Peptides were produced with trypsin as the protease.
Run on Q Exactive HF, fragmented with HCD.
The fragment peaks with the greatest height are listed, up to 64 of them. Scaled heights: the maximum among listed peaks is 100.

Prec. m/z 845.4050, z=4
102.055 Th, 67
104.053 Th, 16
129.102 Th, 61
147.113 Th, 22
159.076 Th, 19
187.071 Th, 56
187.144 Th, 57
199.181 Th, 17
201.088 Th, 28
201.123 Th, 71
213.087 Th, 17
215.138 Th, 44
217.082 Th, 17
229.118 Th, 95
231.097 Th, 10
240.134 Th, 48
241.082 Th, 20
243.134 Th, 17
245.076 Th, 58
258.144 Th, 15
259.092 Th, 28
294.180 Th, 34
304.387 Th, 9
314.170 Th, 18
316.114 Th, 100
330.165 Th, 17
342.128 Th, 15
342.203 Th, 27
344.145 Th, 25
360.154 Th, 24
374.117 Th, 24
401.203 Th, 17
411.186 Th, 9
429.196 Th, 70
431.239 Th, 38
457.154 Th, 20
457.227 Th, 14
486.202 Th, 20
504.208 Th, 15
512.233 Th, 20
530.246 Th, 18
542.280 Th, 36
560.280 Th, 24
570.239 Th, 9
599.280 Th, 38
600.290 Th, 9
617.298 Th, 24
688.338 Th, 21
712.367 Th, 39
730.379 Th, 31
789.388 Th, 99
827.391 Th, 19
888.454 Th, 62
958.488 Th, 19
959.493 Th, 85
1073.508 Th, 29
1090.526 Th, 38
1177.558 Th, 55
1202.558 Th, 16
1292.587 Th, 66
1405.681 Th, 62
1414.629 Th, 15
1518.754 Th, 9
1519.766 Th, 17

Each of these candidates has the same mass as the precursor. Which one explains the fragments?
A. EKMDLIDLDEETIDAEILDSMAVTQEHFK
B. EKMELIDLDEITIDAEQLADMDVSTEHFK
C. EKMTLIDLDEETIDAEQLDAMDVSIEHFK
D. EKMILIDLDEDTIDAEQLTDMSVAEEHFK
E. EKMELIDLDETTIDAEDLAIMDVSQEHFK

A, namely EKMDLIDLDEETIDAEILDSMAVTQEHFK. Compare the matched b and y ions: 20 for A, 5 for B, 5 for C, 5 for D and 8 for E.

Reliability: confident, 99%
Identified fragments: 147.113 is y1, 294.180 is y2, 431.239 is y3, 560.280 is y4, 688.338 is y5, 789.388 is y6, 888.454 is y7, 959.493 is y8, 1090.526 is y9, 1177.558 is y10, 1292.587 is y11, 1405.681 is y12, 1518.754 is y13, 258.144 is b2, 504.208 is b4, 617.298 is b5, 730.379 is b6, 958.488 is b8, 1073.508 is b9, 1202.558 is b10, 129.102 is y1-H2O, 240.134 is b2-H2O, 486.202 is b4-H2O, 599.280 is b5-H2O, 712.367 is b6-H2O, 827.391 is b7-H2O, 1414.629 is b12-H2O, 102.055 is a1, 159.076 is int. DA-CO, 187.071 is int. DA, 187.144 is int. TI-CO, 201.088 is int. AE, 201.123 is int. VT, 213.087 is int. ET-H2O, 215.138 is int. TI, 217.082 is int. DE-CO, 229.118 is int. DL, 231.097 is int. ET, 241.082 is int. EE-H2O, 243.134 is int. EI, 245.076 is int. DE, 259.092 is int. EE, 314.170 is int. AEI, 316.114 is int. DAE, 330.165 is int. TID, 342.203 is int. DLI, 344.145 is int. DLD, 374.117 is int. DEE, 401.203 is int. TIDA, 429.196 is int. IDAE, 457.227 is int. DLID, 104.053 is imm. M, 1519.766 is y13 M+1